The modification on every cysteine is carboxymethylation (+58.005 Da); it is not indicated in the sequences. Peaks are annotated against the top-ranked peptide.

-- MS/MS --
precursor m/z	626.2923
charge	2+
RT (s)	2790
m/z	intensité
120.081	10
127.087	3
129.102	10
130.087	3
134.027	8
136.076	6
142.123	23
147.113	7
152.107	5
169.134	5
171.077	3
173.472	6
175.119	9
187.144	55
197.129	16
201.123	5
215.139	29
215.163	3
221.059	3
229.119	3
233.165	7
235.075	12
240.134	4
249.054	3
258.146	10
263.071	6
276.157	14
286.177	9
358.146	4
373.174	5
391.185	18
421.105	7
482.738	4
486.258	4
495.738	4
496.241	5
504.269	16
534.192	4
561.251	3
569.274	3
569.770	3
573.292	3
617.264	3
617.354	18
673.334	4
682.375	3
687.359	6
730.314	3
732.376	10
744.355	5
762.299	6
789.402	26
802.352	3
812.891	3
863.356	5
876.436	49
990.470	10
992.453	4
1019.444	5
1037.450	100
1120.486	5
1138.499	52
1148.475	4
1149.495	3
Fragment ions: y1-H2O at 129.102; y1-NH3 at 130.087; y1 at 147.113; a2 at 187.144; b2-H2O at 197.129; internal-DL-CO at 201.123; b2 at 215.139; internal-CS-CO at 221.059; internal-DL at 229.119; internal-TC-CO at 235.075; internal-CS at 249.054; y2-H2O at 258.146; internal-TC at 263.071; y2 at 276.157; b3-H2O at 358.146; y3-H2O at 373.174; y3 at 391.185; internal-CSGD at 421.105; y4-H2O at 486.258; y4 at 504.269; y5 at 617.354; b7-H2O at 730.314; y6 at 732.376; y7 at 789.402; y8 at 876.436; y9-H2O at 1019.444; y9 at 1037.450; y10-H2O at 1120.486; y10 at 1138.499
ID: ITCSGDLLDEK
Probability: 99%
PTMs: only the fixed ones | Molecular formula: C51H86N12O22S | Precursor error: +0.0 ppm | Bond coverage: 10 of 10 | Precursor neutral mass: 1250.570 Da | Stretches of unproven order: none

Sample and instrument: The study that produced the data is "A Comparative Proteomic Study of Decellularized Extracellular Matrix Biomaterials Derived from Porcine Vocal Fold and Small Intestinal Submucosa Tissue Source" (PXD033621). The sample was obtained from Sus scrofa. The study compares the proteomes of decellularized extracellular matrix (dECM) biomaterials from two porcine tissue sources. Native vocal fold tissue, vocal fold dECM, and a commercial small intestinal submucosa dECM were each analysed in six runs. Peptides were produced with trypsin as the protease. Spectrometer: Orbitrap Fusion.